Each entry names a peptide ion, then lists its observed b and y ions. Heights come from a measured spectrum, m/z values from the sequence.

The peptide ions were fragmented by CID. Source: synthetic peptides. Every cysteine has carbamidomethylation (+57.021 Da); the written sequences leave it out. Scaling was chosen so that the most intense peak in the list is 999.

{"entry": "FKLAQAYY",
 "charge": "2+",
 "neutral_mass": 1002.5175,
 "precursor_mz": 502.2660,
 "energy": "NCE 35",
 "peak_list": [[182.081,384,"y1"],[276.171,251,"b2"],[330.197,9,"b6 2+"],[345.145,295,"y2"],[389.255,107,"b3"],[411.729,188,"b7 2+"],[416.182,152,"y3"],[460.292,230,"b4"],[544.240,209,"y4"],[588.350,302,"b5"],[615.277,42,"y5"],[659.388,310,"b6"],[728.361,327,"y6"],[822.451,999,"b7"],[856.456,18,"y7"]]}

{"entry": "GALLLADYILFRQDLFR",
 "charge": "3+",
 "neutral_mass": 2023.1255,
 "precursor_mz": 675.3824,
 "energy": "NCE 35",
 "peak_list": [[242.150,77,"b3"],[322.187,8,"y2"],[355.234,117,"b4"],[417.733,33,"y6 2+"],[435.271,30,"y3"],[468.318,158,"b5"],[491.267,113,"y7 2+"],[539.355,166,"b6"],[547.809,123,"y8 2+"],[550.298,33,"y4"],[604.351,52,"y9 2+"],[654.382,41,"b7"],[678.357,1,"y5"],[685.883,61,"y10 2+"],[737.924,9,"b13 2+"],[743.396,229,"y11 2+"],[778.915,827,"y12 2+"],[795.438,10,"b14 2+"],[817.445,12,"b8"],[834.458,11,"y6"],[835.457,999,"y13 2+"],[851.980,10,"b15 2+"],[891.999,395,"y14 2+"],[930.529,31,"b9"],[948.541,74,"y15 2+"],[981.526,3,"y7"],[984.059,5,"y16 2+"],[1043.614,65,"b10"],[1094.611,1,"y8"],[1190.682,7,"b11"],[1346.783,4,"b12"]]}

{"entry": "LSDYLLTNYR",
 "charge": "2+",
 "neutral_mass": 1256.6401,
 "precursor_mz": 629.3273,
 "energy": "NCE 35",
 "peak_list": [[201.123,34,"b2"],[316.150,80,"b3"],[338.182,207,"y2"],[390.224,25,"y6 2+"],[452.225,367,"y3"],[479.214,204,"b4"],[529.269,40,"y8 2+"],[553.273,937,"y4"],[572.785,32,"y9 2+"],[592.298,538,"b5"],[666.357,999,"y5"],[705.382,437,"b6"],[779.441,419,"y6"],[806.429,118,"b7"],[920.472,104,"b8"],[942.504,254,"y7"],[1057.531,246,"y8"],[1083.536,50,"b9"],[1144.563,43,"y9"]]}

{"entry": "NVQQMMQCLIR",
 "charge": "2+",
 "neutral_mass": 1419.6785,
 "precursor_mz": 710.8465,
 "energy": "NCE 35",
 "peak_list": [[214.119,30,"b2"],[288.203,150,"y2"],[342.177,113,"b3"],[345.192,2,"y5 2+"],[401.287,93,"y3"],[410.712,5,"y6 2+"],[470.236,108,"b4"],[476.232,20,"y7 2+"],[540.262,6,"y8 2+"],[561.318,457,"y4"],[601.276,309,"b5"],[604.291,999,"y9 2+"],[653.825,133,"y10 2+"],[689.376,417,"y5"],[732.317,140,"b6"],[820.417,560,"y6"],[860.375,185,"b7"],[951.457,458,"y7"],[1020.406,64,"b8"],[1079.516,533,"y8"],[1133.490,172,"b9"],[1207.574,269,"y9"],[1246.574,441,"b10"],[1306.643,1,"y10"]]}

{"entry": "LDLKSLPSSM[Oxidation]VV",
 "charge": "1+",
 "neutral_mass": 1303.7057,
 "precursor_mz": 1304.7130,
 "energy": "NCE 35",
 "peak_list": [[451.222,2,"y4"],[470.297,6,"b4"],[538.254,7,"y5"],[635.307,395,"y6"],[670.413,125,"b6"],[748.391,61,"y7"],[767.466,10,"b7"],[835.423,27,"y8"],[854.498,16,"b8"],[941.530,70,"b9"],[963.518,33,"y9"],[1076.602,999,"y10"],[1088.566,65,"b10"],[1187.634,209,"b11"],[1191.629,8,"y11"]]}

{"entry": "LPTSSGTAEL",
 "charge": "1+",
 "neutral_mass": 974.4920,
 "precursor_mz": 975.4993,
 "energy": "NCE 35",
 "peak_list": [[312.192,20,"b3"],[332.182,4,"y3"],[399.224,39,"b4"],[433.229,33,"y4"],[486.256,85,"b5"],[490.251,18,"y5"],[543.277,52,"b6"],[577.283,77,"y6"],[644.325,121,"b7"],[664.315,120,"y7"],[715.362,311,"b8"],[765.362,94,"y8"],[844.405,999,"b9"],[862.415,339,"y9"]]}

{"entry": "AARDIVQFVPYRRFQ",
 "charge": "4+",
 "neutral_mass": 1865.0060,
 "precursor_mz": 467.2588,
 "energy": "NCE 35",
 "peak_list": [[143.081,4,"b2"],[147.076,1,"y1"],[150.095,1,"b3 2+"],[207.608,5,"b4 2+"],[257.142,24,"y5 3+"],[264.150,48,"b5 2+"],[289.493,7,"y6 3+"],[294.145,1,"y2"],[303.677,1,"y4 2+"],[313.685,285,"b6 2+"],[322.515,52,"y7 3+"],[371.538,42,"y8 3+"],[377.714,241,"b7 2+"],[385.209,4,"y5 2+"],[414.210,477,"b4"],[414.224,477,"y9 3+"],[433.735,204,"y6 2+"],[447.247,152,"y10 3+"],[450.246,1,"y3"],[451.248,58,"b8 2+"],[483.269,211,"y7 2+"],[500.782,23,"b9 2+"],[523.284,1,"y12 3+"],[524.963,5,"b13 3+"],[527.294,396,"b5"],[549.309,2,"b10 2+"],[556.804,999,"y8 2+"],[573.986,1,"b14 3+"],[575.318,73,"y13 3+"],[598.997,23,"y14 3+"],[606.347,3,"y4"],[620.833,18,"y9 2+"],[626.362,261,"b6"],[670.367,70,"y10 2+"],[726.909,1,"y11 2+"],[754.421,26,"b7"],[901.489,9,"b8"],[1000.557,1,"b9"]]}